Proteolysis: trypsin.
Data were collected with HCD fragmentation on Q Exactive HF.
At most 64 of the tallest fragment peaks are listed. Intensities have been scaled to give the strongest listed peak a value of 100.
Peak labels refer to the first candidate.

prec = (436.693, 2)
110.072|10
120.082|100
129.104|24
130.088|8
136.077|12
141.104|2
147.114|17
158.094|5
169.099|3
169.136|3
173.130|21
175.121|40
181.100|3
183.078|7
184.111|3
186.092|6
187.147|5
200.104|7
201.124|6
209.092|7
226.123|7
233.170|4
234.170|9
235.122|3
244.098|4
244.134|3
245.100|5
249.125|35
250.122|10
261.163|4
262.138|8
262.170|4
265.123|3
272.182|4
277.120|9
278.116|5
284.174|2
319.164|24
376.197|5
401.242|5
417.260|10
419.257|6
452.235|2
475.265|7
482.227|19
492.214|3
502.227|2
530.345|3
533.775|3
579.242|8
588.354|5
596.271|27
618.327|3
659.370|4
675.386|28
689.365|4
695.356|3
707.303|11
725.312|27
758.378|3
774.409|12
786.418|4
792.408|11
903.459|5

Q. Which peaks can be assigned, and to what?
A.
ion	m/z
y1 +K	147.114
y2 +D	262.138
y3 +G	319.164
y4 +Y	482.227
y5 +N	596.271
y6 +E	725.312
b2 +FE	277.120
y1-H2O	129.104
y1-NH3	130.088
y2-H2O	244.134
y5-NH3	579.242
y6-H2O	707.303
a2	249.125
NY-CO internal	250.122
NY internal	278.116
imm(F)	120.082
imm(Y)	136.077

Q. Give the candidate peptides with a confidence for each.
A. FENYGDK (secure)

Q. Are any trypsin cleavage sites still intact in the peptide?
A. It has none.

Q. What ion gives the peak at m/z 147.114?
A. Peak m/z 147.114 -> y1: the last residue (K), charge 1+.